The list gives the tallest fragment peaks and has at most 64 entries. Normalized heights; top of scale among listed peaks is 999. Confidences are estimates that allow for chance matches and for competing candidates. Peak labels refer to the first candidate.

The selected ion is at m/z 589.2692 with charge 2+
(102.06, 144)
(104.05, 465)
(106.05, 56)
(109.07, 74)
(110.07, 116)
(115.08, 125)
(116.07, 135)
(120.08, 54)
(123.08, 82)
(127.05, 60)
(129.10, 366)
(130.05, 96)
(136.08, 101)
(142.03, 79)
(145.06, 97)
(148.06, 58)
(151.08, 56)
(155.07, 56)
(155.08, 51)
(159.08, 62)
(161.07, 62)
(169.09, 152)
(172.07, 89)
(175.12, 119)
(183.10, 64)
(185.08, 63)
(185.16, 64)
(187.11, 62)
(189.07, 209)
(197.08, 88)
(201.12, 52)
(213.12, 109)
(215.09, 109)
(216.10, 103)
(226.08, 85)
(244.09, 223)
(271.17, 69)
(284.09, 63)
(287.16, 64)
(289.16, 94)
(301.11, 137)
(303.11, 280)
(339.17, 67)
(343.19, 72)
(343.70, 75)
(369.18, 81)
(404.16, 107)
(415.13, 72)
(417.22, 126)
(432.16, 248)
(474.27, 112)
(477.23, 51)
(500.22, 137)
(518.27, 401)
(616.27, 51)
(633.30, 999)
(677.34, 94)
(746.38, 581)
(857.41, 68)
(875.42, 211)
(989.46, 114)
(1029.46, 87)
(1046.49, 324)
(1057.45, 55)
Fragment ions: 633.30 [y5] | 746.38 [y6] | 104.05 [M immonium] | 518.27 [y4] | 1046.49 [y9] | 303.11 [b3] | 432.16 [b4] | 244.09 [int(NE)] | 875.42 [y7] | 189.07 [b2] | 102.06 [E immonium] | 301.11 [int(GNE)] | 417.22 [y3] | 175.12 [y1] | 989.46 [y8] | 404.16 [a4] | 216.10 [int(NE-CO)] | 289.16 [y2] | 172.07 [int(GN)] | 1029.46 [y9-NH3] | 226.08 [int(NE-H2O)] | 415.13 [b4-NH3] | 857.41 [y7-H2O] | 161.07 [a2] | 616.27 [y5-NH3]
Putative peptide: MGNEIDTQNR
Chance of being right: 99%
PTMs: none; Elemental formula: C45H76N16O19S; Calculated monoisotopic mass: 1176.5193 Da; Mass error: +3.8 ppm; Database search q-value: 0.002; Organism: Mus musculus; Stretches of unproven order: none

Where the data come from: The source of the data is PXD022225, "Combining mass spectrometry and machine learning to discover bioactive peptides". Taxonomy: Mus musculus. Peptidome map of seven metabolically active mouse tissues (liver, muscle, ileum, brain, pancreas, epididymal and subcutaneous fat) from four diabetes-research mouse groups: leptin receptor-deficient db/db versus db/+ on C57BL/KS, and C57BL/6J on low-fat versus high-fat diet, with 12 animals per group. The data were used to train a machine learning model that ranks candidate bioactive peptides, some of which were then tested for function. The sample: material: brain; strain: C57BL/KS; genotype: Lepr db/+; health: lean control; time: age 15 weeks. The peptides were measured without protease digestion. The data were collected using HCD fragmentation.